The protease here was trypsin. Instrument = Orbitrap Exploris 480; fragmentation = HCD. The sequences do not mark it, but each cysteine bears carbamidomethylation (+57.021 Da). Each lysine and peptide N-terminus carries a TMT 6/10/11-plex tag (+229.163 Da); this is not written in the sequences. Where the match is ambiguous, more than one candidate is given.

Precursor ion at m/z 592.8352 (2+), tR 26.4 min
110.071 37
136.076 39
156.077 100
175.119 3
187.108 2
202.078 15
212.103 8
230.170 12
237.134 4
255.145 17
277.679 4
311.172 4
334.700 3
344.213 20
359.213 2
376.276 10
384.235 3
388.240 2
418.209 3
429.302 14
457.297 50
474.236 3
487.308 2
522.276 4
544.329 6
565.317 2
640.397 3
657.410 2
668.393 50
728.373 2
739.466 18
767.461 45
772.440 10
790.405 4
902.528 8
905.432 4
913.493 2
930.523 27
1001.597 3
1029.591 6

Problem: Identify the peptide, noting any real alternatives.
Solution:
- NIPNVYVH, probability 99%

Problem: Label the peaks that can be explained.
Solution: 110.071 is imm. H, 136.076 is imm. Y, 156.077 is y1, 212.103 is int(PN), 230.170 is intact tag, 237.134 is y2-H2O, 255.145 is y2, 311.172 is int(PNV), 344.213 is b1, 418.209 is y3, 429.302 is a2, 457.297 is b2, 474.236 is int(PNVY), 640.397 is a4, 668.393 is b4, 728.373 is y6, 739.466 is a5, 767.461 is b5, 902.528 is a6, 913.493 is b6-NH3, 930.523 is b6, 1001.597 is a7, 1029.591 is b7

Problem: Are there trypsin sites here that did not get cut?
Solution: Count: 0.